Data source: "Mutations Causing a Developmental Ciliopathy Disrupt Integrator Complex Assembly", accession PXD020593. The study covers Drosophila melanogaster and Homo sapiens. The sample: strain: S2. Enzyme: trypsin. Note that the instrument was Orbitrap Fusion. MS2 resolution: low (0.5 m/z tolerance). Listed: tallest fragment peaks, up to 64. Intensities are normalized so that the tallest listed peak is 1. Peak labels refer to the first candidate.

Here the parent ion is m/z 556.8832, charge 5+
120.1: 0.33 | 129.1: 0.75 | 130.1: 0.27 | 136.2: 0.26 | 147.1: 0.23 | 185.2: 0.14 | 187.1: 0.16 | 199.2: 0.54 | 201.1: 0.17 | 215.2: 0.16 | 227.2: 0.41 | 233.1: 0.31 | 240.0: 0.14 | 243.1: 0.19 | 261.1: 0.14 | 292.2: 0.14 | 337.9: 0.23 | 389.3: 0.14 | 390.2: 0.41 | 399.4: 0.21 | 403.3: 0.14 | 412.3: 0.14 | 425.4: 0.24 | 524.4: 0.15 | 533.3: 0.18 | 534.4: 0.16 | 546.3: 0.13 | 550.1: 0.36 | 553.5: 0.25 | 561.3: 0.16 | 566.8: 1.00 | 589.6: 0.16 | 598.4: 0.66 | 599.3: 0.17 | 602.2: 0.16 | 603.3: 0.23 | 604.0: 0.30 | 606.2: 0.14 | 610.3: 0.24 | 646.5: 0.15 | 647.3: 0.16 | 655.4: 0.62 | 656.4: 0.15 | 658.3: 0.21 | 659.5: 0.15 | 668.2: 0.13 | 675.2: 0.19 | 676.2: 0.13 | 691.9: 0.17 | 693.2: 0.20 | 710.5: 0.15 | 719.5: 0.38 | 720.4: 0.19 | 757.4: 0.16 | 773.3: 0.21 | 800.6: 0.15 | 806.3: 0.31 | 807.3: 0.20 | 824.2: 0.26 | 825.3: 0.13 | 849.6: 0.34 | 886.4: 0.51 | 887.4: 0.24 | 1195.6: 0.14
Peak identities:
- 147.1: y1+ +K
- 390.2: y3+ +WG
- 602.2: y5+ +PD
- 550.1: y9++
- 1195.6: y10+ +P
- 598.4: y10++
- 655.4: y11++ +N
- 719.5: y12++ +K
- 849.6: y14++ +PY
- 566.8: y14+++
- 675.2: b17+++
- 187.1: y2-NH3+
- 240.0: b2-NH3+
- 606.2: b5-NH3+
- 129.1: y1-H2O+ or b2++
- 710.5: b6+ or y12-H2O++
- 553.5: parent-H2O^5
- 136.2: imm. Y
Rank 1: QQQHTSMLEPYKNPNLLRPDWGK
Assignment confidence: 99%
Alternatives: none
Formula: C123H190N36O36S | Calculated monoisotopic mass: 2779.3864 Da | Cleavages seen: 9 of 22 | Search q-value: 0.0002 | Precursor neutral mass: 2779.380 Da